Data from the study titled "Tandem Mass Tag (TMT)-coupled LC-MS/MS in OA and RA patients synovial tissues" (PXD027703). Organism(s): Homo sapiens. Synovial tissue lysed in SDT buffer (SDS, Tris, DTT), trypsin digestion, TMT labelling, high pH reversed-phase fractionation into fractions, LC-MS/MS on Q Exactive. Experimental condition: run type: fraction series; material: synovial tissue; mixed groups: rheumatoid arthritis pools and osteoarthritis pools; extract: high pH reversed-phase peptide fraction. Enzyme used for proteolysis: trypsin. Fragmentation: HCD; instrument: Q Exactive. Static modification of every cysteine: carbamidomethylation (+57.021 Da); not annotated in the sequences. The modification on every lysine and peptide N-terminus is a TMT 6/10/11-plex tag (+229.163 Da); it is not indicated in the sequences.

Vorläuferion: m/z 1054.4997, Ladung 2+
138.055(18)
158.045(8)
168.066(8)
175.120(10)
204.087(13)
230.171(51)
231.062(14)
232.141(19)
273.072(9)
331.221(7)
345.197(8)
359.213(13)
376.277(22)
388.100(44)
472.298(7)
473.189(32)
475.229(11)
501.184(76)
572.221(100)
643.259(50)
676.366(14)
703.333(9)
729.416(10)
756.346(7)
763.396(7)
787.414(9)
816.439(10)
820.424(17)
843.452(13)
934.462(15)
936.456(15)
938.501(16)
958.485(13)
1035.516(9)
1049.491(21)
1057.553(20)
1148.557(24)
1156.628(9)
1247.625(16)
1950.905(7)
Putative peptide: EITENLMATGDLDQDGR as its M+1 isotope - speculative
Fragment assignments: y1+ 175.120, whole tag 230.171, y2+ 232.141, a1+ 331.221, b1+ 359.213, b2+ 472.298, y4+ 475.229, y6+ 703.333, b5+ 816.439